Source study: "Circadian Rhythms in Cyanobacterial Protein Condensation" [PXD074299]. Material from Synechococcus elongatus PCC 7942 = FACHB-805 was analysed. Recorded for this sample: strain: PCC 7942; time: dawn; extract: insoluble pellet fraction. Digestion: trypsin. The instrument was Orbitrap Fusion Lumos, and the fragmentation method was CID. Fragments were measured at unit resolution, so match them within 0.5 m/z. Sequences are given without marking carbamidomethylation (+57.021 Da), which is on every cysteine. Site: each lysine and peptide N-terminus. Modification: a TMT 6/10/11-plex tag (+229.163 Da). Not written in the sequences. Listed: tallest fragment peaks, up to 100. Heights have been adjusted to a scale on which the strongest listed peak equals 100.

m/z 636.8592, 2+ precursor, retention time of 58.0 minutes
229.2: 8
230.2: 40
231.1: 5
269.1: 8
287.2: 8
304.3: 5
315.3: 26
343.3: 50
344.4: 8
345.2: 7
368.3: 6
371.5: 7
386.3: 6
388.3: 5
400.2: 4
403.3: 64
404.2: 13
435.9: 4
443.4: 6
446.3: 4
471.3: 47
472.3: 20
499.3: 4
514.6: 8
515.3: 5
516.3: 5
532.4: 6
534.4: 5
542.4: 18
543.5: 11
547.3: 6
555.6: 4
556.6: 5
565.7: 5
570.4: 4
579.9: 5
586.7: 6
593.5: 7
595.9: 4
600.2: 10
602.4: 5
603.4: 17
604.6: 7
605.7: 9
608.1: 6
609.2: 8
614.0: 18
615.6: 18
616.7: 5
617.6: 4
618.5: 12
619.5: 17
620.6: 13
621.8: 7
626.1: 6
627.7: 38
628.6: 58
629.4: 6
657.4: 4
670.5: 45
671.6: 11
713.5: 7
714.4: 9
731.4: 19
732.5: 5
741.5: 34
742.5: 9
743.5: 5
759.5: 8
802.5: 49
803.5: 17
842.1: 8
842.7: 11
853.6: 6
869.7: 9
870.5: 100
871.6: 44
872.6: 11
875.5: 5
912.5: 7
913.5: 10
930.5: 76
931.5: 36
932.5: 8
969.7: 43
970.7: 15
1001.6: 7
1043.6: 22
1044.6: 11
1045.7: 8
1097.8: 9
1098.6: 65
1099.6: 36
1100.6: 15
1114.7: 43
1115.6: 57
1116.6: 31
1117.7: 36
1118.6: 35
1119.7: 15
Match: LQAQAEVER
P(correct): 0.99
Alternative assignments: -
Molecular formula: C51[13C]4H94N15[15N]O18; Calculated mass: 1271.7037 Da; Error: +0.2 ppm; Explained intensity: 56%; Cleavages seen: 8 of 8; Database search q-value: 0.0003; Protein match: Membrane protease subunit (Synpcc7942_2141, Q31L98); Protein's organism: Synechococcus elongatus; Precursor neutral mass: 1271.704 Da; Order taken from the database: none
Assigned peaks: 287.2 (y2-NH3); 304.3 (y2); 315.3 (a1); 343.3 (b1); 386.3 (y3-NH3); 403.3 (y3); 404.2 (y3 M+1); 443.4 (a2); 471.3 (b2); 472.3 (b2 M+1); 515.3 (y4-NH3); 532.4 (y4); 542.4 (b3); 603.4 (y5); 604.6 (y5 M+1); 627.7 (parent-H2O++); 670.5 (b4); 671.6 (b4 M+1); 714.4 (y6-NH3); 731.4 (y6); 732.5 (y6 M+1); 741.5 (b5); 742.5 (b5 M+1); 802.5 (y7); 803.5 (y7 M+1); 853.6 (b6-NH3); 870.5 (b6); 871.6 (b6 M+1); 912.5 (y8-H2O); 913.5 (y8-NH3); 930.5 (y8); 931.5 (y8 M+1); 969.7 (b7); 970.7 (b7 M+1); 1098.6 (b8); 1099.6 (b8 M+1)